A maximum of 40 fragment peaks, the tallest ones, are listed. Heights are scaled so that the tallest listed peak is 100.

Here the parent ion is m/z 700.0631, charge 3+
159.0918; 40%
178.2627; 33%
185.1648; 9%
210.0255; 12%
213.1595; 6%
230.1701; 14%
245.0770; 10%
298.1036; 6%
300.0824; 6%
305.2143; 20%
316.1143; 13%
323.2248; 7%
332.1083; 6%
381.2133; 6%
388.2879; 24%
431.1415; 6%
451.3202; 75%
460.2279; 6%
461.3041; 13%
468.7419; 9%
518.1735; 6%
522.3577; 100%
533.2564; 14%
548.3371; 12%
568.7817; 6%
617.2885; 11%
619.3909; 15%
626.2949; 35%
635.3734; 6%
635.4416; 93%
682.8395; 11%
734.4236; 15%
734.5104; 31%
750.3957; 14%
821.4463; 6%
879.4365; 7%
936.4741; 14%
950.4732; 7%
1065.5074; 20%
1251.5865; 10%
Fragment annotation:
y2: 522.3577
y3: 635.4416
y1: 451.3202
imm W: 159.0918
b8²⁺: 626.2949
y4: 734.5104
b6: 1065.5074
cleaved tag: 305.2143
b3: 734.4236
b2: 619.3909
b5: 936.4741
b6²⁺: 533.2564
K[+304.2071]DSD internal: 750.3957
DEA internal: 316.1143
K[+304.2071]D internal: 548.3371
b8-H2O²⁺: 617.2885
b9²⁺: 682.8395
DE internal: 245.0770
b8: 1251.5865
LV-CO internal: 185.1648
b5²⁺: 468.7419
DEA-H2O internal: 298.1036
SDE internal: 332.1083
b7²⁺: 568.7817
LV internal: 213.1595
b5-NH3²⁺: 460.2279
b4: 821.4463
K[+304.2071]DS internal: 635.3734
DEAD internal: 431.1415
Proposed sequence: WK[+304.2071]DSDEADLVLAK[+304.2071]
Probability correct: 99%
Runners-up: n/a
Modified residues: a TMTpro tag on K2 and a TMTpro tag on K13 | Elemental formula: C82[13C]14H154N18[15N]4O29 | Calculated mass: 2097.1603 Da | Precursor mass error: +3.4 ppm | Share of listed intensity explained: 82% | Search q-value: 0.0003 | Source protein: Chromobox protein homolog 3 (Cbx3, P23198) | Residues: 142-154 | Taxon: Mus musculus | Measured neutral mass: 2097.167 Da

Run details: Species of origin: Mus musculus. The sample: material: heart. The digesting enzyme was trypsin. These are HCD spectra acquired on Orbitrap Fusion Lumos.